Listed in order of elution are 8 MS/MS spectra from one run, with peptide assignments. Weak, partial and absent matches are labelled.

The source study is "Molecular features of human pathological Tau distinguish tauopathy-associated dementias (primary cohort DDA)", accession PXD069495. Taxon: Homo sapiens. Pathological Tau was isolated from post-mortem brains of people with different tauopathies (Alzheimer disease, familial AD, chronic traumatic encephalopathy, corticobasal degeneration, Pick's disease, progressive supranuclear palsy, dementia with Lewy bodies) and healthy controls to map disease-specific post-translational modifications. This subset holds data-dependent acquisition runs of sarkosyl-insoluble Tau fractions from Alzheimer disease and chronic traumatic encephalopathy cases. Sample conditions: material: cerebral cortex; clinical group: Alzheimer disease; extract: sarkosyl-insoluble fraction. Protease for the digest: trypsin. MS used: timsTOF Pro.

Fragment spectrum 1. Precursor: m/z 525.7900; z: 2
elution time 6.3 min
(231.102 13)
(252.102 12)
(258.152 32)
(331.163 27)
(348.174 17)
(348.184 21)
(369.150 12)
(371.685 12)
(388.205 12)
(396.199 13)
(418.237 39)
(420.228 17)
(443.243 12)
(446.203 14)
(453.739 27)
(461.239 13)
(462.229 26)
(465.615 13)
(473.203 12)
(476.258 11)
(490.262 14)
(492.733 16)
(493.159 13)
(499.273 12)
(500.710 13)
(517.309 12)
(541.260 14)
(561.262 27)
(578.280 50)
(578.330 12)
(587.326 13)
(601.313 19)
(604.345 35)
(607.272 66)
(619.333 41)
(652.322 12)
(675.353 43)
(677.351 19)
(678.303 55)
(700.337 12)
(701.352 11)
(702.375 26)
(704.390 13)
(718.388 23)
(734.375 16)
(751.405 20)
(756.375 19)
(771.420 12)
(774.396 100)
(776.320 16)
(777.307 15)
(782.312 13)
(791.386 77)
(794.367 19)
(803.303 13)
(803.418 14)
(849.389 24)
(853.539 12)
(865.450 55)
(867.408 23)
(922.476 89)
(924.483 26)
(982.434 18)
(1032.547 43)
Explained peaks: none
Putative peptide: none found
Measured neutral mass: 1049.565 Da
Seems to contain ions of: KGFNSVATAR (2+), giving 517.309 is y5; 604.345 is y6; 718.388 is y7; 865.450 is y8; 922.476 is y9

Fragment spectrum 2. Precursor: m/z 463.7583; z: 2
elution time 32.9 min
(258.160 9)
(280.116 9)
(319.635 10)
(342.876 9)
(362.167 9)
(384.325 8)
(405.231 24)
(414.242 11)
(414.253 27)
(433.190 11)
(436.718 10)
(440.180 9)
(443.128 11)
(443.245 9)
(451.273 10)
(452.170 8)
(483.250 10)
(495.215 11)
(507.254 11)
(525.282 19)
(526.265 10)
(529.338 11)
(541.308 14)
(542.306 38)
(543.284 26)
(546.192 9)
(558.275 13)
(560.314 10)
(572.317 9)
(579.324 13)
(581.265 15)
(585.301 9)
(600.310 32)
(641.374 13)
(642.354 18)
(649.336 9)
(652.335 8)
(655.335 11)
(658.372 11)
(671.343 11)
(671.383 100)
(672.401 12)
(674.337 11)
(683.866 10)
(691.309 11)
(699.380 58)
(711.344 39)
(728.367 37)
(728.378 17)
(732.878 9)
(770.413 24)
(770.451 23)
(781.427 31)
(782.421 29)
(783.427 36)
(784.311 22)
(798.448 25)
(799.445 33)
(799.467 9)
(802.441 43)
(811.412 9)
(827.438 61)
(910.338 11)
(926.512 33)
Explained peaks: none
Putative peptide: none found
Measured neutral mass: 925.502 Da

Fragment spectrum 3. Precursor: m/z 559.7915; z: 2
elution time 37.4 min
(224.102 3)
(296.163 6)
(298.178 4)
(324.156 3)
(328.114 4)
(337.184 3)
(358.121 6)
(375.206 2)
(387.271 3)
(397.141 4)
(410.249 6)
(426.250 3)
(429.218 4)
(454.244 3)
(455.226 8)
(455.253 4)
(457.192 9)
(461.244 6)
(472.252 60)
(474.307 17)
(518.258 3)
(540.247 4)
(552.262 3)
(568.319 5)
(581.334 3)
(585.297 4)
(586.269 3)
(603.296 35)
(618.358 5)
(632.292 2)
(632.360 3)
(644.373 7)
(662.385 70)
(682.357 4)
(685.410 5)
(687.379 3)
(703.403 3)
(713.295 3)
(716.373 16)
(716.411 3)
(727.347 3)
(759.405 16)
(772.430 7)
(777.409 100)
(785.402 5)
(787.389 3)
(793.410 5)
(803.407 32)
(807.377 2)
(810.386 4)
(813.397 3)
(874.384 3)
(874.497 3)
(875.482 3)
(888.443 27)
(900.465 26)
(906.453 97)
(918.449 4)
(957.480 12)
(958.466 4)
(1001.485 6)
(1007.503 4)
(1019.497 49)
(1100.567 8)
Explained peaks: 585.297 is b5; 682.357 is b6; 759.405 is y6; 888.443 is y7; 1001.485 is y8-18; 1019.497 is y8
Putative peptide: VMEKPPFDR
Estimated probability: 55%
Competing matches: something unlisted (prob. 45%)
Measured neutral mass: 1117.568 Da

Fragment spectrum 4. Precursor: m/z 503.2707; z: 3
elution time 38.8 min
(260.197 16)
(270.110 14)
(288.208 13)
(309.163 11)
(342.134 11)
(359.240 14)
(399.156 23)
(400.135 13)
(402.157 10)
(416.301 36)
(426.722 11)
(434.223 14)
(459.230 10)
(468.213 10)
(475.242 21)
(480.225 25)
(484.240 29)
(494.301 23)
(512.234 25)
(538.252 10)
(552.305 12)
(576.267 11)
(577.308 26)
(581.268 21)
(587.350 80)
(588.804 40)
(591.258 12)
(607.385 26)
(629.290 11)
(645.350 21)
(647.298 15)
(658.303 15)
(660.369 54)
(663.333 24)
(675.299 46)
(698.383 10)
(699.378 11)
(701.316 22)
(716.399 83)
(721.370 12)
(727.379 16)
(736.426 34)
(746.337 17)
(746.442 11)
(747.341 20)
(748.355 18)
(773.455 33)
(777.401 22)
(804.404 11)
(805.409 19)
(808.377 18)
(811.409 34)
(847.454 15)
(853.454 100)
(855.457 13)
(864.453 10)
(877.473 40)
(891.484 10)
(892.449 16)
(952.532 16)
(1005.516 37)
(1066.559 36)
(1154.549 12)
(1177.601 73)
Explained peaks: 288.208 is y2; 359.240 is y3; 480.225 is internal NVHE; 538.252 is b5-18; 587.350 is y5; 588.804 is y10-18^2; 645.350 is y11-18^2; 698.383 is y6-18; 699.378 is y6-17; 716.399 is y6; 853.454 is y7; 952.532 is y8; 1066.559 is y9; 1177.601 is y10-17
Putative peptide: EALQNVHEEVALR
Estimated probability: 95%
Precursor error: +7.4 ppm | Bond coverage: 7 of 12 | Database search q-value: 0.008 | Measured neutral mass: 1506.790 Da

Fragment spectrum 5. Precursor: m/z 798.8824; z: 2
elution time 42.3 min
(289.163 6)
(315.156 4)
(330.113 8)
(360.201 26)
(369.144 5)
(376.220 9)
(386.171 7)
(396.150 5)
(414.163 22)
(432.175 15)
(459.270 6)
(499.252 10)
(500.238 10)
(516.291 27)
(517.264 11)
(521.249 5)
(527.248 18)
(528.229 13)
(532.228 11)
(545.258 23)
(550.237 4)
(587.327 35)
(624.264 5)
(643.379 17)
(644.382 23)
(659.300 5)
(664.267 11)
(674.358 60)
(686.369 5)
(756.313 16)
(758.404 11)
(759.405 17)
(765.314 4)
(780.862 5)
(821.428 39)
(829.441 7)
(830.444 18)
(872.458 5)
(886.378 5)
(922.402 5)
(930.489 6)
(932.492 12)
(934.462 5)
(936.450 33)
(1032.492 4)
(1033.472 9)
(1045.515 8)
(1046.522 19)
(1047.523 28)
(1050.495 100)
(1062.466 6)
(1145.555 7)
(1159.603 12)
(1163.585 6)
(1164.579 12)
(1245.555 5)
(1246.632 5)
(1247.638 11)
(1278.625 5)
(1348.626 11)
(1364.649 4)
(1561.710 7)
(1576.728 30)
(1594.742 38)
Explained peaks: none
Putative peptide: none found
Measured neutral mass: 1595.750 Da

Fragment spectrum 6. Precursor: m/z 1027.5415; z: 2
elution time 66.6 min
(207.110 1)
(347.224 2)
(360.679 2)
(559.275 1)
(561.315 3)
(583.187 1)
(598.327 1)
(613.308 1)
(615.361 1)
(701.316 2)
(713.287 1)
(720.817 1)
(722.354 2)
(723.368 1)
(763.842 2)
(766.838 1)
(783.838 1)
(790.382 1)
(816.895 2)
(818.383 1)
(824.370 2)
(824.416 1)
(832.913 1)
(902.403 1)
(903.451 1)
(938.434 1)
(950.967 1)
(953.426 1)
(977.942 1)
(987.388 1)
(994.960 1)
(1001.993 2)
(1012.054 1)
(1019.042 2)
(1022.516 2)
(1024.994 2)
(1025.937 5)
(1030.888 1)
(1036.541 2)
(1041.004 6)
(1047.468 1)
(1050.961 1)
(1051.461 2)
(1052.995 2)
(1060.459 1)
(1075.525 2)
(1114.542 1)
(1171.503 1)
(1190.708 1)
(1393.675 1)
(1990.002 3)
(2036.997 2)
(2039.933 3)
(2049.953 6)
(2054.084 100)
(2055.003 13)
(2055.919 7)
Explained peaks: none
Putative peptide: no reliable match
Measured neutral mass: 2053.068 Da

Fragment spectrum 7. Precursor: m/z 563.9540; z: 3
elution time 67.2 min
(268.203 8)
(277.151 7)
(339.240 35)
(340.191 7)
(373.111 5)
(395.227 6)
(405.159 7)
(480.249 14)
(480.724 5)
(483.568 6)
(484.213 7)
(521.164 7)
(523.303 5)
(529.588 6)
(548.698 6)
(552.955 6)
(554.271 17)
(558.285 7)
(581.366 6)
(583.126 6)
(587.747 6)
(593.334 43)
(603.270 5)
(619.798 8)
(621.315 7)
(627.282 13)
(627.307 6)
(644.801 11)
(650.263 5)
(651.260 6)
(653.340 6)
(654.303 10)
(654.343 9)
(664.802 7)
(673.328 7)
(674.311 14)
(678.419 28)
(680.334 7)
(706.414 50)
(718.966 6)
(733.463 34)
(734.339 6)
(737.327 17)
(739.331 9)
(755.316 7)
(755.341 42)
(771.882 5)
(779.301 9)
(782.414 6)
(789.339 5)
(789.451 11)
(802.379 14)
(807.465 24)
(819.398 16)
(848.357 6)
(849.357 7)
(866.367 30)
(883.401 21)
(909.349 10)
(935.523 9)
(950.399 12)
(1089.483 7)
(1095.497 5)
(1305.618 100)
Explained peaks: none
Putative peptide: no reliable match
Measured neutral mass: 1688.840 Da

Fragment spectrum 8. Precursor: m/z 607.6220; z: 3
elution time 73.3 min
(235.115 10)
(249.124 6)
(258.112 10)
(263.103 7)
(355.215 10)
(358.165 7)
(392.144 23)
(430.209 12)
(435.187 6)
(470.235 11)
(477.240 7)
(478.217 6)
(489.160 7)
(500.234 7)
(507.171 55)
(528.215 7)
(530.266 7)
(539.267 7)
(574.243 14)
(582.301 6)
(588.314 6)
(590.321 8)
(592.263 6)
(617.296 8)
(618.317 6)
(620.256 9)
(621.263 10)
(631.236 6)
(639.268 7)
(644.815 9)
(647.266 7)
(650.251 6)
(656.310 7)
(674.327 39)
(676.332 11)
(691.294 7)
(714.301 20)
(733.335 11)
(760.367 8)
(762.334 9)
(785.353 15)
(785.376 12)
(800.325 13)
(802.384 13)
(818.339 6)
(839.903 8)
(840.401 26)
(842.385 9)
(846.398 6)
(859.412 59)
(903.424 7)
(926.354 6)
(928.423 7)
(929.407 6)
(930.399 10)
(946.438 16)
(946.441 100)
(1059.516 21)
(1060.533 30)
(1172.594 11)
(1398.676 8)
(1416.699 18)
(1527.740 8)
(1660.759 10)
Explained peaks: none
Putative peptide: not identified
Measured neutral mass: 1819.844 Da